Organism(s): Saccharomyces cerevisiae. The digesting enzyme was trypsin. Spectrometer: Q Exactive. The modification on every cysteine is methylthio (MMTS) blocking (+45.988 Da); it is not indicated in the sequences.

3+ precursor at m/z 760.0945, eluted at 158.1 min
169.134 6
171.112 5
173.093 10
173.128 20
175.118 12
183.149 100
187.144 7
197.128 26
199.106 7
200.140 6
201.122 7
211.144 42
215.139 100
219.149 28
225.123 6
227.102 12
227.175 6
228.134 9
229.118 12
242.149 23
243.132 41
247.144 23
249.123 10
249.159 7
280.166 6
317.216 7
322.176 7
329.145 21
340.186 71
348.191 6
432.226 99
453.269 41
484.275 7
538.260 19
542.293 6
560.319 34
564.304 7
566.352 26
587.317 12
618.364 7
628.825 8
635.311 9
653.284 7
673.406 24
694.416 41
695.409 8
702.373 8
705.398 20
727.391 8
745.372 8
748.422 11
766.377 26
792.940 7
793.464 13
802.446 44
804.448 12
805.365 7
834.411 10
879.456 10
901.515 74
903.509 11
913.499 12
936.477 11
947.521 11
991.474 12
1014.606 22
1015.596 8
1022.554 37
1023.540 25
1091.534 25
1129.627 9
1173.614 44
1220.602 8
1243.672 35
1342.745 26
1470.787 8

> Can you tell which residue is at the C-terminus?
Lysine, written K.

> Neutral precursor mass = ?
2277.262 Da. Working: subtract the proton mass 1.00728 from the m/z, then multiply by 3.

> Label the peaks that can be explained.
432.226 y4, 560.319 y5 +K, 673.406 y6 +I, 802.446 y7 +E, 901.515 y8 +V, 1014.606 y9 +I, 1129.627 y10 +D, 1243.672 y11 +N, 1342.745 y12 +V, 1470.787 y13 +Q, 913.499 y16^2+ +ELL, 243.132 b2 +EI, 340.186 b3 +P, 453.269 b4 +I, 727.391 y13-NH3^2+, 225.123 b2-H2O, 322.176 b3-H2O, 564.304 b5-H2O, 215.139 a2, 183.149 internal-IP-CO, 200.140 internal-QV-CO, 201.122 internal-DI-CO, 211.144 internal-IP, 227.175 internal-LL, 228.134 internal-QV, 229.118 internal-DI, 242.149 internal-LQ, 329.145 internal-VND, 484.275 internal-ELLQ, 566.352 internal-PIELL, 694.416 internal-PIELLQ

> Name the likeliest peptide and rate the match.
1. EIPIELLQVNDIVEIKPGMK (confidence 0.99)

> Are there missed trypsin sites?
No.

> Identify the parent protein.
Copper-transporting ATPase (CCC2, P38995), residues 425 to 444.

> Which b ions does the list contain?
b2, b3 and b4.